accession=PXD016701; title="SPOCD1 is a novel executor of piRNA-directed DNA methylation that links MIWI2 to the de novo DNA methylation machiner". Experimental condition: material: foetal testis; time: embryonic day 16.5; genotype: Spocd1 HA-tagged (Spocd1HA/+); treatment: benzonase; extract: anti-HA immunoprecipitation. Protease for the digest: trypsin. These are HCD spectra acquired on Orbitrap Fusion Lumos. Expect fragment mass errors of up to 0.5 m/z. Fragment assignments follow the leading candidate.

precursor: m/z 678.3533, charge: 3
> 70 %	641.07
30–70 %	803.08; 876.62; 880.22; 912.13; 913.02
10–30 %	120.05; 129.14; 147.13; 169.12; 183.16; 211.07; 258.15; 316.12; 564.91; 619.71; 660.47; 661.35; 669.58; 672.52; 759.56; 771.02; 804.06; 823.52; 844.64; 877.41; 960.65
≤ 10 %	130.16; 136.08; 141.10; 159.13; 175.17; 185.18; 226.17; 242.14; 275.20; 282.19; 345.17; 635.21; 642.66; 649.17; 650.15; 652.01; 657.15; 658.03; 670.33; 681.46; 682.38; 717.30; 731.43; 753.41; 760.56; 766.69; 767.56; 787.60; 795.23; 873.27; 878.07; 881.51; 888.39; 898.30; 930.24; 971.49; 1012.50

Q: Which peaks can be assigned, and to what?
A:
- 147.13: y1
- 275.20: y2
- 681.46: y11++
- 759.56: y13++
- 803.08: y14++
- 876.62: y15++
- 912.13: y16++
- 960.65: y17++
- 641.07: y17+++
- 211.07: b2
- 282.19: b3
- 823.52: b15++
- 880.22: b16++
- 129.14: y1-H2O
- 258.15: y2-NH3
- 183.16: a2
- 120.05: F immonium

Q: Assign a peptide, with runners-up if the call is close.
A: LPAFSGVIM[Oxidation]NREENAIQK [0.99]

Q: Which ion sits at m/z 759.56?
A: The ion at m/z 759.56 is y13++, corresponding to the last 13 residues (GVIMNREENAIQK), charge 2+.

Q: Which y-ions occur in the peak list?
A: y1, y2, y11, y13, y14, y15, y16 and y17.

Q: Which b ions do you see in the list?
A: b2, b3, b15 and b16.

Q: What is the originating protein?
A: SPOC domain-containing protein 1 (Spocd1, B1ASB6), residues 628 to 645.